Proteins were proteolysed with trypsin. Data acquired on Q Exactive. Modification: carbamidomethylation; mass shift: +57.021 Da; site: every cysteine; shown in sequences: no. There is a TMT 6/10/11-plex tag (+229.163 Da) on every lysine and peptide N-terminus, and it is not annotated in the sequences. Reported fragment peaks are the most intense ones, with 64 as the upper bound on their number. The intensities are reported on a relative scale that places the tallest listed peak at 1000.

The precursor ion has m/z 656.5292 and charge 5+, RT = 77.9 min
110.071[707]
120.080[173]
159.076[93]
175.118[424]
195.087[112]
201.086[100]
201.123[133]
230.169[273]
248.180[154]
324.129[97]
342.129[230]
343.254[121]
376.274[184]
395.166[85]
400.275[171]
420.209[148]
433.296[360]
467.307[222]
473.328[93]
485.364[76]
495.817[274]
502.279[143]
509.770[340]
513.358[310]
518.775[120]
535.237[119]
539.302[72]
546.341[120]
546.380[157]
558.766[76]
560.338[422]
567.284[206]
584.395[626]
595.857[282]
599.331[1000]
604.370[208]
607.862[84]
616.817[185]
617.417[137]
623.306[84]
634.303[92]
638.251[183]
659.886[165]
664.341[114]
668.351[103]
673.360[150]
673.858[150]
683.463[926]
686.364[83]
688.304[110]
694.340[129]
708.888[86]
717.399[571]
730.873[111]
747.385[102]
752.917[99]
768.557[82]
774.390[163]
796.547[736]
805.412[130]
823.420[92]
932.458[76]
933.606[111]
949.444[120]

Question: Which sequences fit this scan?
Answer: {"LGIAVIHGEAQDAESDLVDGRHS(ph)PPMVR": 0.99}

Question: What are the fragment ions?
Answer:
| m/z | ion |
|---|---|
| 110.071 | imm(H) |
| 175.118 | y(1) |
| 195.087 | int. HG |
| 201.086 | int. EA |
| 230.169 | intact tag |
| 324.129 | int. HGE |
| 343.254 | b(1) |
| 395.166 | int. HGEA |
| 400.275 | b(2) |
| 467.307 | b(7)^2 |
| 485.364 | a(3) |
| 495.817 | b(8)^2 |
| 502.279 | y(4) |
| 509.770 | y(9)-H3PO4^2 |
| 513.358 | b(3) |
| 560.338 | b(9)^2 |
| 567.284 | y(10)-H3PO4^2 |
| 584.395 | b(4) |
| 595.857 | b(10)^2 |
| 599.331 | y(5) |
| 616.817 | y(11)-H3PO4^2 |
| 659.886 | b(11)^2 |
| 668.351 | y(6)-H3PO4 |
| 673.360 | y(12)-H3PO4^2 |
| 673.858 | y(12)-H3PO4^2 13C |
| 683.463 | b(5) |
| 708.888 | b(12)-NH3^2 |
| 717.399 | b(12)^2 |
| 730.873 | y(13)-H3PO4^2 |
| 752.917 | b(13)^2 |
| 768.557 | a(6) |
| 774.390 | y(14)-H3PO4^2 |
| 796.547 | b(6) |
| 805.412 | y(7)-H3PO4 |
| 933.606 | b(7) |

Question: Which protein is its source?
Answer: Phosphoribosyl pyrophosphate synthase-associated protein 2 (PRPSAP2, O60256), residues 205 to 232.

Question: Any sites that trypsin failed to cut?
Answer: After R21; 1 in total.

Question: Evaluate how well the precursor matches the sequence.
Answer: Since the calculated m/z is 656.5296, the error works out to -0.7 ppm.

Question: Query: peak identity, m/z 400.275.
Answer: The annotation at m/z 400.275 is b(2), which stands for the first 2 residues (LG), charge 1+.